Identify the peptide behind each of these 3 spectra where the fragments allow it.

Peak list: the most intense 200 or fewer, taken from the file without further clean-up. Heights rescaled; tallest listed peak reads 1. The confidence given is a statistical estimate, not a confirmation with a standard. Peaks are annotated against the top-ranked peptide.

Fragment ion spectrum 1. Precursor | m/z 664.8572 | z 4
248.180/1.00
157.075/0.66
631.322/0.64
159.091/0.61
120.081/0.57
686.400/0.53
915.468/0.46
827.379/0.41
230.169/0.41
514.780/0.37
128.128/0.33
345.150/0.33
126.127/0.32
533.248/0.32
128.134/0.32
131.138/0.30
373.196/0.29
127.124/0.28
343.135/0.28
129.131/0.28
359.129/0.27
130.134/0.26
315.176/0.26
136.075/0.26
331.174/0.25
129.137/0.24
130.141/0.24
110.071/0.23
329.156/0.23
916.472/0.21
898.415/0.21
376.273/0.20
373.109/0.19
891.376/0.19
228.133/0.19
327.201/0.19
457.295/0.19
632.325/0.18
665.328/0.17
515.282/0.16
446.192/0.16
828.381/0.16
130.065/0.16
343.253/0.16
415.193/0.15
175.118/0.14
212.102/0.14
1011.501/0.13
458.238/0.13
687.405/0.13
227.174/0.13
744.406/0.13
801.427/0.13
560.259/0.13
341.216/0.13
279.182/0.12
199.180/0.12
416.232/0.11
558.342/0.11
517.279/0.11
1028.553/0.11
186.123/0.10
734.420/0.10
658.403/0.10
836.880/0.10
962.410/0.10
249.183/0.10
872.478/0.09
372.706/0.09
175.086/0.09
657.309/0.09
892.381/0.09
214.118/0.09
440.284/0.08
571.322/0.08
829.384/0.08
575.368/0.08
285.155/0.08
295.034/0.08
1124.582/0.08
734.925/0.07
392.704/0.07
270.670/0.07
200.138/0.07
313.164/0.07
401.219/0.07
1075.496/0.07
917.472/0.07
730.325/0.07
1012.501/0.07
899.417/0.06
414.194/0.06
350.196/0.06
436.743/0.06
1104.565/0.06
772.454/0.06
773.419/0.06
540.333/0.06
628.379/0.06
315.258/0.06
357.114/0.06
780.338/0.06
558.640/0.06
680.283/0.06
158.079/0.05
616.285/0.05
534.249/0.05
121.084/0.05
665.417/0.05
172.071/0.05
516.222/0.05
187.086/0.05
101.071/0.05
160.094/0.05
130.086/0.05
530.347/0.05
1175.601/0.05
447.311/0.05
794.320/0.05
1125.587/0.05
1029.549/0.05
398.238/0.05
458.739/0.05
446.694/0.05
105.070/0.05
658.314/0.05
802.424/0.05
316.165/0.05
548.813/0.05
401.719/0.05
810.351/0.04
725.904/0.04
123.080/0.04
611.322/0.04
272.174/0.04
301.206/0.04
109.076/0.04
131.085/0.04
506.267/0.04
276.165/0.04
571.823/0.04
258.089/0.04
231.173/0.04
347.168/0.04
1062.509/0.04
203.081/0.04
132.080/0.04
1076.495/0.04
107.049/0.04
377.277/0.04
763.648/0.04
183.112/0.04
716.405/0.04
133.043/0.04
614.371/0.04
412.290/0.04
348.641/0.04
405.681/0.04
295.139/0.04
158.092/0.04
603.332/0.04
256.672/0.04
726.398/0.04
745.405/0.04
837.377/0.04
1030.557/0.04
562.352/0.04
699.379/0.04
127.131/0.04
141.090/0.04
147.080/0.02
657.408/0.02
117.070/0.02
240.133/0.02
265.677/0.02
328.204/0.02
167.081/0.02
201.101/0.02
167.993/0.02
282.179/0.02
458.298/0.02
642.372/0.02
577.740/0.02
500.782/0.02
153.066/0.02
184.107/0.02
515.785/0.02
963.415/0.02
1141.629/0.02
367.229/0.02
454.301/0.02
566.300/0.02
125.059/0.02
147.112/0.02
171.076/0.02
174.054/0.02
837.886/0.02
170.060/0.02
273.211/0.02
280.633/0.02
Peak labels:
175.12  y1 +R
276.17  y2 +T
533.25  y4 +PC(+57.02)
680.28  y5 +M(+15.99)
794.32  y6 +N
891.38  y7 +P
446.19  y7++
962.41  y8 +A
1075.50  y9 +I
301.21  b1 +(+229.16)-A
416.23  b2 +D
517.28  b3 +T
631.32  b4 +N
744.41  b5 +L
801.43  b6 +G
915.47  b7 +N
1028.55  b8 +I
1141.63  b9 +L
158.09  y1-NH3
516.22  y4-NH3
616.29  y5-CH4SO
730.33  y6-CH4SO
827.38  y7-CH4SO
414.19  y7-CH4SO++
898.42  y8-CH4SO
1011.50  y9-CH4SO
1124.58  y10-CH4SO
273.21  a1
603.33  a4
133.04  immonium C(cam)
230.17  cleaved tag
126.13  reporter ion
127.12  reporter ion
127.13  reporter ion
128.13  reporter ion
128.13  reporter ion
129.13  reporter ion
129.14  reporter ion
130.13  reporter ion
130.14  reporter ion
131.14  reporter ion
231.17  cleaved tag iso1
446.69  y7++ iso1
534.25  y4 iso1
632.33  b4 iso1
745.41  b5 iso1
802.42  b6 iso1
828.38  y7-CH4SO iso1
829.38  y7-CH4SO iso2
892.38  y7 iso1
899.42  y8-CH4SO iso1
916.47  b7 iso1
917.47  b7 iso2
963.42  y8 iso1
1012.50  y9-CH4SO iso1
1029.55  b8 iso1
1030.56  b8 iso2
1076.50  y9 iso1
1125.59  y10-CH4SO iso1
Rank 1: (+229.16)-ADTNLGNILLNVLIAPNM(+15.99)PC(+57.02)TR via the M+1 peak (0.98)

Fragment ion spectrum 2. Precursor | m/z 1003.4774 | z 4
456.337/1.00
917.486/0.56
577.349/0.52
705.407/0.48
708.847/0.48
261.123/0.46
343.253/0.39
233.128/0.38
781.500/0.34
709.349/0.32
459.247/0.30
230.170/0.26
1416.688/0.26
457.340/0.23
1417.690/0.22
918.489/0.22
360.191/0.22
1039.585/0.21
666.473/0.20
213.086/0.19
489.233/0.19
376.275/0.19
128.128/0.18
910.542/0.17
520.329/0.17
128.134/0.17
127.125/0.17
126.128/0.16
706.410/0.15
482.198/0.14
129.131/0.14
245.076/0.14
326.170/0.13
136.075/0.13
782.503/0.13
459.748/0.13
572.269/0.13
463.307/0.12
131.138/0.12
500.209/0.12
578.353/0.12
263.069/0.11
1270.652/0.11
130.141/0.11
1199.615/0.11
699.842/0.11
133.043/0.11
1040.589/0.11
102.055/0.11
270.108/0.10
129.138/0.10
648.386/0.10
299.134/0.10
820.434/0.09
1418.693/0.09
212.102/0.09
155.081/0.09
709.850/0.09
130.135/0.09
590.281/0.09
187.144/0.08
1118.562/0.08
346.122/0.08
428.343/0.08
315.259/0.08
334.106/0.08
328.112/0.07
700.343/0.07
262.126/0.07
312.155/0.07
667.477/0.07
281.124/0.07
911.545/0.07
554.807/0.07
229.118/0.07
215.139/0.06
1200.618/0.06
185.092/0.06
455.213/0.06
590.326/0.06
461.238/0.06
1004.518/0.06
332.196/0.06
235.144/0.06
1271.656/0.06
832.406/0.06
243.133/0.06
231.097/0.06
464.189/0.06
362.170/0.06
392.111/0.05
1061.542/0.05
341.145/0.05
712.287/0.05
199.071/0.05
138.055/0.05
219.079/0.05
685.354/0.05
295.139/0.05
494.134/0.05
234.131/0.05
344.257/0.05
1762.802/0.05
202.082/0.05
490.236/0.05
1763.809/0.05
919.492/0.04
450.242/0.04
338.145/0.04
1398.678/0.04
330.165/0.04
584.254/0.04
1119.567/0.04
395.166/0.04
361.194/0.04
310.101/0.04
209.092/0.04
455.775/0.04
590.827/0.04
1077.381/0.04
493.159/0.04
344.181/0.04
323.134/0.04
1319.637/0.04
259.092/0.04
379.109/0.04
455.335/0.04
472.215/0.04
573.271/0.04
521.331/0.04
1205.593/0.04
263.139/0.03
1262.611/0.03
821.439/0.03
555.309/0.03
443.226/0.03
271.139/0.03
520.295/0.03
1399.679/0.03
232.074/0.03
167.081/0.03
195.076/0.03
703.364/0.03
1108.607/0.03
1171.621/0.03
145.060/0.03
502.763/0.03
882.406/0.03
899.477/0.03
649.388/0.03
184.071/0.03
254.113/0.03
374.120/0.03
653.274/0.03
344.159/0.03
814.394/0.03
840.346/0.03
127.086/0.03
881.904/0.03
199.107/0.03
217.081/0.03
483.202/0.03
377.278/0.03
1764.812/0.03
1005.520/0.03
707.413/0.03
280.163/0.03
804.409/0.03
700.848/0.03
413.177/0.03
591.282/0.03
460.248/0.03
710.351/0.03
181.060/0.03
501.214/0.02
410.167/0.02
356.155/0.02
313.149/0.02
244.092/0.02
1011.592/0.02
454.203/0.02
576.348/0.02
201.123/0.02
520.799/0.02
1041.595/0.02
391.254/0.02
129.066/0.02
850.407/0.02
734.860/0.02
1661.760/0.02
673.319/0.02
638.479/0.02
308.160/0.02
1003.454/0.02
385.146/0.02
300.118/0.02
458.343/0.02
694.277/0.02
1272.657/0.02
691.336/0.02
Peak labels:
376.28  y1 +K(+229.16)
463.31  y2 +S
520.33  y3 +G
577.35  y4 +G
648.39  y5 +A
705.41  y6 +G
820.43  y7 +D
917.49  y8 +P
459.25  y8++
502.76  y9++ +S
1061.54  y10 +G
1118.56  y11 +G
1205.59  y12 +S
1262.61  y13 +G
1319.64  y14 +G
1416.69  y15 +P
708.85  y15++
343.25  b1 +(+229.16)-L
456.34  b2 +I
666.47  b4 +PL
781.50  b5 +D
910.54  b6 +E
1039.59  b7 +E
1199.62  b8 +C(+57.02)
1270.65  b9 +A
1661.76  b12 +M(+15.99)DE
1762.80  b13 +T
899.48  y8-H2O
450.24  y8-H2O++
1398.68  y15-H2O
699.84  y15-H2O++
315.26  a1
428.34  a2
638.48  a4
1011.59  a7
1171.62  a8
127.09  PG-CO internal
129.07  GA internal
145.06  GS internal
155.08  PG internal
167.08  SP-H2O internal
184.07  GGS-H2O internal
185.09  SP internal
187.14  TL-CO internal
199.11  TP internal
201.12  LD-CO internal
202.08  GGS internal
212.10  PGG internal
213.09  PD internal
215.14  TL internal
217.08  DE-CO internal
219.08  AM(+15.99) internal
229.12  LD internal
231.10  ET internal
232.07  C(+57.02)A internal
233.13  PY-CO internal
235.14  YV-CO internal
243.13  LE internal
244.09  DGA internal
245.08  DE internal
259.09  EE internal
261.12  PY internal
263.07  M(+15.99)D internal
263.14  YV internal
270.11  PDG internal
299.13  PGGS internal
300.12  SPD internal
312.16  VET-H2O internal
326.17  PLD internal
328.11  DET-H2O internal
330.17  VET internal
334.11  AM(+15.99)D internal
341.15  EPGG internal
344.16  TPY-H2O internal
344.18  ETL internal
346.12  DET internal
356.16  PGGSG internal
360.19  PYV internal
362.17  TPY internal
374.12  DEE internal
379.11  C(+57.02)AM(+15.99) internal
392.11  M(+15.99)DE internal
413.18  PGGSGG internal
455.21  PLDE internal
461.24  TPYV internal
489.23  PYVE internal
493.16  M(+15.99)DET internal
494.13  C(+57.02)AM(+15.99)D internal
584.25  PLDEE internal
590.28  PYVET internal
703.36  PYVETL internal
102.06  immonium E
133.04  immonium C(cam)
136.08  immonium Y
230.17  cleaved tag
126.13  reporter ion
127.13  reporter ion
128.13  reporter ion
128.13  reporter ion
129.13  reporter ion
129.14  reporter ion
130.14  reporter ion
130.14  reporter ion
131.14  reporter ion
234.13  PY-CO internal iso1
262.13  PY internal iso1
344.26  b1 iso1
361.19  PYV internal iso1
377.28  y1 iso1
457.34  b2 iso1
458.34  b2 iso2
459.75  y8++ iso1
460.25  y8++ iso2
490.24  PYVE internal iso1
521.33  y3 iso1
578.35  y4 iso1
591.28  PYVET internal iso1
649.39  y5 iso1
667.48  b4 iso1
700.34  y15-H2O++ iso1
700.85  y15-H2O++ iso2
706.41  y6 iso1
707.41  y6 iso2
709.35  y15++ iso1
709.85  y15++ iso2
710.35  y15++ iso3
782.50  b5 iso1
821.44  y7 iso1
911.55  b6 iso1
918.49  y8 iso1
919.49  y8 iso2
1040.59  b7 iso1
1041.60  b7 iso2
1119.57  y11 iso1
1200.62  b8 iso1
1271.66  b9 iso1
1272.66  b9 iso2
1399.68  y15-H2O iso1
1417.69  y15 iso1
1418.69  y15 iso2
1763.81  b13 iso1
1764.81  b13 iso2
Rank 1: (+229.16)-LIPLDEEC(+57.02)AM(+15.99)DETPYVETLEPGGSGGSPDGAGGSK(+229.16) via the M+1 peak (0.99)

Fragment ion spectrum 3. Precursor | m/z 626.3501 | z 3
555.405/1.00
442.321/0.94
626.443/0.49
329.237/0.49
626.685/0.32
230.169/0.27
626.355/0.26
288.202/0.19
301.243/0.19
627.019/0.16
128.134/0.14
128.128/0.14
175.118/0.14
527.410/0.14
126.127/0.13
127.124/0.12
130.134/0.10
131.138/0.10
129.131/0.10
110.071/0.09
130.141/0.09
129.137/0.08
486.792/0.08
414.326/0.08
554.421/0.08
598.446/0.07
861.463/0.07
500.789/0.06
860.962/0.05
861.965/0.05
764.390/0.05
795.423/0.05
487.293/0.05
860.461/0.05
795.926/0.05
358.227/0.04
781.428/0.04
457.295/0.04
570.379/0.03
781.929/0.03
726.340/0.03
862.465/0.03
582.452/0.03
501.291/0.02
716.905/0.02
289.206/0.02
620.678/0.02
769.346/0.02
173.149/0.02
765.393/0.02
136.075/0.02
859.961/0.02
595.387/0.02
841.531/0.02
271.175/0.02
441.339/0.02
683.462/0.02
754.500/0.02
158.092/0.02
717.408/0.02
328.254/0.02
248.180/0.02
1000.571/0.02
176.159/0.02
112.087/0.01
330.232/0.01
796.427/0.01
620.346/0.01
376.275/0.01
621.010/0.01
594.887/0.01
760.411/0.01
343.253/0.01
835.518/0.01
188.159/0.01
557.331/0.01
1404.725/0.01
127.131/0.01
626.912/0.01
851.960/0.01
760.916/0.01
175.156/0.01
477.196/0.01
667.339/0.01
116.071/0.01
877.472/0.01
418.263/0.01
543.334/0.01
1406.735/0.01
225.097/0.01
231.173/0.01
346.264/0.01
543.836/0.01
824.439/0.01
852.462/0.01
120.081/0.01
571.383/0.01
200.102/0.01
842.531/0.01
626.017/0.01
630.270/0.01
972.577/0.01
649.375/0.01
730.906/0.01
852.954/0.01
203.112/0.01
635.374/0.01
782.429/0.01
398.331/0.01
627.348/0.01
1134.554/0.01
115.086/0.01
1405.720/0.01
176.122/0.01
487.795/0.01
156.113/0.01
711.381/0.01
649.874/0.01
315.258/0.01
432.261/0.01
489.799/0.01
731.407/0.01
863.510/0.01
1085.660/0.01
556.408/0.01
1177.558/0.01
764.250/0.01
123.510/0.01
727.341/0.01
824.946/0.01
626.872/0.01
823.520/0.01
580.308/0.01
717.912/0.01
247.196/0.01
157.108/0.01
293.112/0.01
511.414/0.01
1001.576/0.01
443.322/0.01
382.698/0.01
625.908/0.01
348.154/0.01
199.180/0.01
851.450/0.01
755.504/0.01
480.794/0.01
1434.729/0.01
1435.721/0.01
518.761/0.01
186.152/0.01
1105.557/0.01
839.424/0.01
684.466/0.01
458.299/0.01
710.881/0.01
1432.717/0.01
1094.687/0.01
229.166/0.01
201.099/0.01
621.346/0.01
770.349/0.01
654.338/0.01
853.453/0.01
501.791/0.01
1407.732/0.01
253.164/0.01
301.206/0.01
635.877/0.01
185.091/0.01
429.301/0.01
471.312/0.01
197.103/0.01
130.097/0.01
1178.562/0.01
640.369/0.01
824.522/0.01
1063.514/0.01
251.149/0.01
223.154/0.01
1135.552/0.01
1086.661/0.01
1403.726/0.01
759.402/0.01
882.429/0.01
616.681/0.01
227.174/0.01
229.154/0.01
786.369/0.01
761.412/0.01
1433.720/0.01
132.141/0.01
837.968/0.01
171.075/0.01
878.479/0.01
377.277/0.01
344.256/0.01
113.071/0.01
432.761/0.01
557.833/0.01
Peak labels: no ion series assigned
Rank 1: no reliable match

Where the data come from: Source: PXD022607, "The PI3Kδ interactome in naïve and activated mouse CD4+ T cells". Sample organism: Mus musculus. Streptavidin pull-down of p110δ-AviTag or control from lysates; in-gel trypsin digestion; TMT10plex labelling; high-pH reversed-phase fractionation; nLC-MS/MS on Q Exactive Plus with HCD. Recorded for this sample: material: CD4+ T cell blasts; extract: streptavidin affinity purification; mixed: p110δ-AviTag vs control pull-down, unstimulated vs TCR-stimulated. The protease here was trypsin. Mass spectrometer Q Exactive Plus, fragmentation HCD.